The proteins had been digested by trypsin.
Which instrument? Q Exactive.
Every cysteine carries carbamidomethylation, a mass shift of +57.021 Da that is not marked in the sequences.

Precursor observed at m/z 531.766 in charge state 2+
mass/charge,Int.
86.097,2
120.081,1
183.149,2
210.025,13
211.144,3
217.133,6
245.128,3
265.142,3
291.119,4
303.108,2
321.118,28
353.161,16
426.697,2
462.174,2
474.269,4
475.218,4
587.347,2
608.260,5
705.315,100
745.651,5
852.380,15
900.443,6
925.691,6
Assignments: y(4) = 608.260, y(5) +P = 705.315, y(5)++ = 353.161, y(6) +F = 852.380, y(6)++ = 426.697, y(7)++ +P = 475.218, b(2) +IP = 211.144, a(2) = 183.149, internal-PF-CO = 217.133, internal-PF = 245.128, imm L/I = 86.097, imm F = 120.081
Potential peptides:
  IPFPCLCR, 99%
PTMs: only the fixed ones | Formula: C47H75N13O11S2 | Explained intensity: 68% | Cleavages seen: 4 of 7 | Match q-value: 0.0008 | Measured neutral mass: 1061.517 Da